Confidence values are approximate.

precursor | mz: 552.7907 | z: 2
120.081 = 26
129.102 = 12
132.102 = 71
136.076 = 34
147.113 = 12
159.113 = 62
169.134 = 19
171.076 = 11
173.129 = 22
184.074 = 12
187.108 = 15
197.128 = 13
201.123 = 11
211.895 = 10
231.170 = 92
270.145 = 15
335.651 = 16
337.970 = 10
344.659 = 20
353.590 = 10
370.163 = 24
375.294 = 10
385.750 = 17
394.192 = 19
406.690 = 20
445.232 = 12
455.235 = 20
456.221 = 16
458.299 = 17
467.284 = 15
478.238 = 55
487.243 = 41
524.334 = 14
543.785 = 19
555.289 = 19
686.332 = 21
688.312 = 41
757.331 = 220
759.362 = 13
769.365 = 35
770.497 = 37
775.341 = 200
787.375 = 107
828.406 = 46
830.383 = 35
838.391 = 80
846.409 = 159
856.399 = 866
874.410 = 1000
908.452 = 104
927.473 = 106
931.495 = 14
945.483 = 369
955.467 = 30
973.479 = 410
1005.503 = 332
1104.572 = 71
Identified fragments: 132.10 -> y1 +L, 231.17 -> y2 +V, 908.45 -> y8, 1005.50 -> y9 +P, 197.13 -> b2 +VP, 555.29 -> b5 +SRD, 686.33 -> b6 +M, 787.38 -> b7 +T, 394.19 -> b7²⁺, 874.41 -> b8 +S, 973.48 -> b9 +V, 487.24 -> b9²⁺, 769.37 -> b7-H2O, 856.40 -> b8-H2O, 955.47 -> b9-H2O, 478.24 -> b9-H2O²⁺, 169.13 -> a2, 846.41 -> a8, 945.48 -> a9, 543.79 -> prec-H2O²⁺, 1104.57 -> prec, 159.11 -> internal SV-CO, 187.11 -> internal SV, 456.22 -> internal PSRD, 688.31 -> internal PSRDMT
Rank 1: VPSRDMTSVL, near certain
Modified residues: none; Monoisotopic mass: 1103.5645 Da; Precursor neutral mass: 1103.567 Da

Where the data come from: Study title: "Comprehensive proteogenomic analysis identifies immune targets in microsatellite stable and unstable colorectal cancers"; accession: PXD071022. Sampled organism(s): Homo sapiens. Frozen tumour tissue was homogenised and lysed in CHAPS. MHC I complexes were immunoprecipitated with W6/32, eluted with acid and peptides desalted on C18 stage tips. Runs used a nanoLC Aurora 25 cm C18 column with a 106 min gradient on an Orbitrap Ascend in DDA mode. Conditions of this sample: material: primary tumor tissue (colon); clinical group: gastrointestinal stromal tumor; extract: HLA class I peptides (W6/32 immunoprecipitation). Take into account that no protease digestion was applied to these peptides. The instrument in this experiment was Orbitrap Ascend.